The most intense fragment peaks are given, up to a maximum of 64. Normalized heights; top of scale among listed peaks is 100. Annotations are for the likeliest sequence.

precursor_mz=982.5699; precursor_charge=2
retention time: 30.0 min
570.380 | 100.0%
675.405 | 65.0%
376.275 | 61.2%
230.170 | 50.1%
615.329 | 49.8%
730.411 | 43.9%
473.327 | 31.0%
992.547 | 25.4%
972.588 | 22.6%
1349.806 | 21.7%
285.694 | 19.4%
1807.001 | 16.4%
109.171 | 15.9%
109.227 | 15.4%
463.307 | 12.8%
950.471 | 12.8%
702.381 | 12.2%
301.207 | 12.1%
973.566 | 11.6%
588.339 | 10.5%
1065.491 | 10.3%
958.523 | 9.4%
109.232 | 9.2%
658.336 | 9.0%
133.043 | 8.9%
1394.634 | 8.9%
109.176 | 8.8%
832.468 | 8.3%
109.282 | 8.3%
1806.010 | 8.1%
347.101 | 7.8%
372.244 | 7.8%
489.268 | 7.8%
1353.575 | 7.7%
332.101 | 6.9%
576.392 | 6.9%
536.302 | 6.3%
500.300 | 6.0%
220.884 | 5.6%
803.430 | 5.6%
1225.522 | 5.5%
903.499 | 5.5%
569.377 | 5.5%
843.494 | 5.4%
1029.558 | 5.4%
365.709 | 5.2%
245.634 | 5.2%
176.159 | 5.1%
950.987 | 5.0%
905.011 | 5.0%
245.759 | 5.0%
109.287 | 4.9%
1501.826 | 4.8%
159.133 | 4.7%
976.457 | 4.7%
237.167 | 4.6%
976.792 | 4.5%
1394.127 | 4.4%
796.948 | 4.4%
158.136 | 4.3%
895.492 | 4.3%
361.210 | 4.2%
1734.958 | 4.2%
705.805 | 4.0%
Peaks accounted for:
376.28	y1 +K(tmt)
463.31	y2 +S
576.39	y3 +L
895.49	y6 +GMM
992.55	y7 +P
1349.81	y8 +K(tmt)
675.41	y8++
796.95	y10++ +QD
832.47	y11++ +A
301.21	b1 +(tmt)-A
372.24	b2 +A
500.30	b3 +Q
615.33	b4 +D
972.59	b5 +K(tmt)
1501.83	b10
973.57	precursor-H2O++
230.17	whole tag
Peptide matches:
1. (tmt)-AAQDK(tmt)PGMMLSK(tmt), very strong, 99%
Modified residues: a TMT 6/10/11-plex tag on the N-terminus, a TMT 6/10/11-plex tag on K5 and a TMT 6/10/11-plex tag on K12 | Monoisotopic mass: 1963.1203 Da | Precursor mass error: +2.5 ppm | Matched intensity: 42% | Measured neutral mass: 1963.125 Da | Residues the ladder does not order: G7-M9

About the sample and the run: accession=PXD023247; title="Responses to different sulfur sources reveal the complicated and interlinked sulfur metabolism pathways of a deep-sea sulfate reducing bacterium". The sample was prepared from Oceanidesulfovibrio marinus. Recorded for this sample: run type: fraction series; strain: CS1; material: cells. The protease used was trypsin. Note that the data were acquired on Q Exactive Plus with HCD fragmentation.